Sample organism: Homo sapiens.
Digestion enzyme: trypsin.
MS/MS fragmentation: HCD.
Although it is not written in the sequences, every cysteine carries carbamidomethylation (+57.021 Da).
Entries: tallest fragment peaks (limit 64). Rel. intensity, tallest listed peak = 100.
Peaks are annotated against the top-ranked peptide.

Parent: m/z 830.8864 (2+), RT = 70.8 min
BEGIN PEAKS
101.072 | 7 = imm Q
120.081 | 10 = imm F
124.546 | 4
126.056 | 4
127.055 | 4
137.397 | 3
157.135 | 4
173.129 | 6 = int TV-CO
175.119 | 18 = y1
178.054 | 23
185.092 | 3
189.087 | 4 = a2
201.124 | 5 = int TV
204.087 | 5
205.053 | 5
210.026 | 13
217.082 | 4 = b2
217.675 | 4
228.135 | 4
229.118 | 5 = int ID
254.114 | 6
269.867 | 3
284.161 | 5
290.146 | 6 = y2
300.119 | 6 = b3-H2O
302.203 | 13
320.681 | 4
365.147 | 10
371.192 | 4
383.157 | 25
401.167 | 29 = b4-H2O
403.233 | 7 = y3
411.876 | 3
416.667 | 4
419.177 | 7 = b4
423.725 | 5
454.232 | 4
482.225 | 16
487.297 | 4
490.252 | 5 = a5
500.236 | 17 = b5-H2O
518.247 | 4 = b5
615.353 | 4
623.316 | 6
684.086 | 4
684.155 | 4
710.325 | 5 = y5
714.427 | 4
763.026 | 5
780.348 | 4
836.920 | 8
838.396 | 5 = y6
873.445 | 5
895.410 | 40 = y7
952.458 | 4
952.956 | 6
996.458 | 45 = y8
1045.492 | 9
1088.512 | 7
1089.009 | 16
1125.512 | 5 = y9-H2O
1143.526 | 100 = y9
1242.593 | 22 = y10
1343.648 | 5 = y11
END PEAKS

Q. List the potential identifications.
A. ESTTVFTGQCFIDR
Certainty: high
Lower-ranked matches: nothing close

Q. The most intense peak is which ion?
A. The peak at m/z 1143.526 comes from y9, that is, the last 9 residues (FTGQCFIDR), charge 1+.

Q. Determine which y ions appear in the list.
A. y1, y2, y3, y5, y6, y7, y8, y9, y10 and y11.

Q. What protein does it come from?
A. Avidin (AVD, P02701, Gallus gallus), residues 98 to 111.

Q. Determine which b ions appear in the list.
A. b2, b4 and b5.